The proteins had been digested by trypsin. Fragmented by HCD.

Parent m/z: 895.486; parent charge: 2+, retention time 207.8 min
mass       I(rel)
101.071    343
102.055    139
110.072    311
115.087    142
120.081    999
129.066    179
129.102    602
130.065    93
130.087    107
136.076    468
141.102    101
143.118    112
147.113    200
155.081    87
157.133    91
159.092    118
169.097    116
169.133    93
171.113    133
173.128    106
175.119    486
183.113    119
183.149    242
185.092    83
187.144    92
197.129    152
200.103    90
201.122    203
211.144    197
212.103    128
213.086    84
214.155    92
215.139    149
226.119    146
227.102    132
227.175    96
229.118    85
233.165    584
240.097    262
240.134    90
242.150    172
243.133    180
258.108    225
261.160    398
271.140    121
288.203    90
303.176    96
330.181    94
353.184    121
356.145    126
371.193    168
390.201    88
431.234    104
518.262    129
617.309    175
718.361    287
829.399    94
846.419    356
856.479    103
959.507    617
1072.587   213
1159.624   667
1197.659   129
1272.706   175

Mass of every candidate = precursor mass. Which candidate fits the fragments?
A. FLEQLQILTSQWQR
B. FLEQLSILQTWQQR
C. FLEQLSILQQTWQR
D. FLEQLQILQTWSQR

FLEQLSILQTWQQR, choice B. Matches among the b and y ions: 8 for A, 13 for B, 11 for C and 7 for D.

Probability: 99%
Fragment assignments:
immonium Q 101.071
immonium E 102.055
immonium F 120.081
immonium W 159.092
internal LS-CO 173.128
y1+ 175.119
internal LS-H2O 183.113
internal LS 201.122
internal QL-CO 214.155
internal LE-CO 215.139
internal IL 227.175
a2+ 233.165
internal EQ-H2O 240.097
internal QL 242.150
internal LE 243.133
internal EQ 258.108
b2+ 261.160
y2+ 303.176
internal LEQ 371.193
b3+ 390.201
y3+ 431.234
b4+ 518.262
y4+ 617.309
y5+ 718.361
y6-NH3+ 829.399
y6+ 846.419
y7+ 959.507
b9+ 1072.587
y9+ 1159.624
y10+ 1272.706